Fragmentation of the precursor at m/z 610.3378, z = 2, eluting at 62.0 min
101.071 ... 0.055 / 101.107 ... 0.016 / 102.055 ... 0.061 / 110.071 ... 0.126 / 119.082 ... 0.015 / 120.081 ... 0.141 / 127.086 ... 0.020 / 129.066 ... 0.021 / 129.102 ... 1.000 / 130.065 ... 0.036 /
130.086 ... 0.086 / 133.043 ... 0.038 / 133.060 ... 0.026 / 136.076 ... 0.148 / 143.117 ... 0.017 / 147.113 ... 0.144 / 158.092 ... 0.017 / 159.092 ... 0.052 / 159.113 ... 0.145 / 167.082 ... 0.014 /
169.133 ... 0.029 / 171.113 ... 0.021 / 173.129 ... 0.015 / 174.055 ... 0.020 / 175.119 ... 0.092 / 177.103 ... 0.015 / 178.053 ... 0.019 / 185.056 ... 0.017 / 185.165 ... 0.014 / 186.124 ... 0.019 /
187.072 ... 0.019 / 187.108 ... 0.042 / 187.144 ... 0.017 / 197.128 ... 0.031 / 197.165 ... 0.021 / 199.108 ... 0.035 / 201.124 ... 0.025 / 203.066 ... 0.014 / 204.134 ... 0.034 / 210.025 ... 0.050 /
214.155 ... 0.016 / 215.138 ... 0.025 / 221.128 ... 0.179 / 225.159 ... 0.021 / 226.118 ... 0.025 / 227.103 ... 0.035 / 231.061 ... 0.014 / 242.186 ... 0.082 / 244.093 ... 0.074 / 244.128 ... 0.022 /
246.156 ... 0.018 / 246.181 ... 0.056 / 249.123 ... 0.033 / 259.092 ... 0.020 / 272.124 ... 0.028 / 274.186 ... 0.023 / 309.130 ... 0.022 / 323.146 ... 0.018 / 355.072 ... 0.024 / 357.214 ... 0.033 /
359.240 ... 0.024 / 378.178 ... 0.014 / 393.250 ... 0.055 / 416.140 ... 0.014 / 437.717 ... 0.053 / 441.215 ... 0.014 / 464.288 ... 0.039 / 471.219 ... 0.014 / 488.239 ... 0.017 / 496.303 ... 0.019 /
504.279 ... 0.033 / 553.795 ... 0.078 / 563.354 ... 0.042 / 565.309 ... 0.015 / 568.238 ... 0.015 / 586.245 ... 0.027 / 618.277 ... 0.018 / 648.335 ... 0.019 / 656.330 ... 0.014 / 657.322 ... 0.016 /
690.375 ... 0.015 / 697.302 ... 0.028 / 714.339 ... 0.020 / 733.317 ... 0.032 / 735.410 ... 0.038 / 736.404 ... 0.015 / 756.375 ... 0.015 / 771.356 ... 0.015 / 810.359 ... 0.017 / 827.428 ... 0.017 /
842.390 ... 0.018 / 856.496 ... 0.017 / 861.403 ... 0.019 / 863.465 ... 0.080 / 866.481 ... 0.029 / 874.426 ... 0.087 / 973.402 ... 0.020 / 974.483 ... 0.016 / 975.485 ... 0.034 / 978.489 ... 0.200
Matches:
- LKDGAGDVAFVK, probability 99%
Modifications: none
Elemental formula: C55H90N14O17
Calculated mass: 1218.6608 Da
Mass error: +0.2 ppm
Explained intensity: 47%
Cleavages seen: 9 of 11
From protein: Serotransferrin (TF, P02787)
Annotated peaks:
mz,ion
101.107,imm K
120.081,imm F
129.102,y1-H2O+
130.086,y1-NH3+
147.113,y1+
225.159,b2-NH3+
242.186,b2+
244.093,internal DGA
246.181,y2+
272.124,internal GDV
357.214,b3+
393.250,y3+
464.288,y4+
553.795,y11++
563.354,y5+
657.322,b7+
735.410,y7+
827.428,b9+
863.465,y9+
978.489,y10+

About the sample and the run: The sample comes from Homo sapiens. The method of fragmentation was HCD.